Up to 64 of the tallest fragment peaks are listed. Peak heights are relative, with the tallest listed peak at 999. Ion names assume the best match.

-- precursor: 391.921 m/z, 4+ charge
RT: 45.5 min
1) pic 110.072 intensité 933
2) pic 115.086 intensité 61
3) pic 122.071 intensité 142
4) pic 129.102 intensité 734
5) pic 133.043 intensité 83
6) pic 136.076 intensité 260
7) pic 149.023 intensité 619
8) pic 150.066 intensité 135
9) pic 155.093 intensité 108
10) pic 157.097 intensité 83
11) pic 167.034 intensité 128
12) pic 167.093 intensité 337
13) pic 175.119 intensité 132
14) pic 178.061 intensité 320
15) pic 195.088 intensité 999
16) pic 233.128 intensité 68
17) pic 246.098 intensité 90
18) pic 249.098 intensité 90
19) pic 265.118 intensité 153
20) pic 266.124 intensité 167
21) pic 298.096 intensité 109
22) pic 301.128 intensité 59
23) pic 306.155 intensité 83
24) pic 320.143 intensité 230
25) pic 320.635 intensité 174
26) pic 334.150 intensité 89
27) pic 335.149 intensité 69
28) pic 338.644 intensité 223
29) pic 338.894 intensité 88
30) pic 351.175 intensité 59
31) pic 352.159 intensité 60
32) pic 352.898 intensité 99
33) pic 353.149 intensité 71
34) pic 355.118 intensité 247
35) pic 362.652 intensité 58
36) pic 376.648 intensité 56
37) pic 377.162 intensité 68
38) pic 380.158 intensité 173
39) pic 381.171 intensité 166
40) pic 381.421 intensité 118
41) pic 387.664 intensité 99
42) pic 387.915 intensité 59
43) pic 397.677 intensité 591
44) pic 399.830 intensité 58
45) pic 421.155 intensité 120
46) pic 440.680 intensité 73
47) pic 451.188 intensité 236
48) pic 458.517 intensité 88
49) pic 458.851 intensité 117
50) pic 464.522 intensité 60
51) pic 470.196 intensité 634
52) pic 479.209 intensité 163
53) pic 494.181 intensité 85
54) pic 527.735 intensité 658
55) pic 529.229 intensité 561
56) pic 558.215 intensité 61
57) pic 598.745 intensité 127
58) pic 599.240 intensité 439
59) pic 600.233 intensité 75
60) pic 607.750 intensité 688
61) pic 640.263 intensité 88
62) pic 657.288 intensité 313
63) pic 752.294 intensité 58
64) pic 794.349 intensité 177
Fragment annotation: 110.072 imm. H, 129.102 a1, 133.043 imm. C(cam), 136.076 imm. Y, 157.097 b1, 167.093 internal GH-CO, 175.119 y1, 195.088 internal GH, 265.118 y4++, 266.124 internal HQ, 298.096 internal HC[+57.0215], 301.128 internal YH, 320.635 y5-NH3++, 335.149 y2, 338.644 y10++++, 338.894 y10++++ isotope, 351.175 b3, 352.159 y8+++, 352.898 y11++++, 353.149 y11++++ isotope, 355.118 internal GHC[+57.0215], 377.162 b6-H2O++, 387.664 p-NH3++++, 387.915 p-NH3++++ isotope, 397.677 y6++, 421.155 internal C[+57.0215]PY, 451.188 y10+++, 470.196 y11+++, 479.209 y7++, 527.735 y8++, 529.229 y4, 558.215 internal HC[+57.0215]PY, 599.240 y9-NH3++, 607.750 y9++, 640.263 y5-NH3, 657.288 y5, 794.349 y6
Sequences that fit: {"[+43.0058]-LGHC[+57.0215]PYHQHGC[+57.0215]R": "moderate"}
Measured neutral mass: 1563.655 Da

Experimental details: Taxon: Nematostella vectensis. Digest: trypsin. The measurements used Q Exactive as the mass spectrometer and HCD for fragmentation.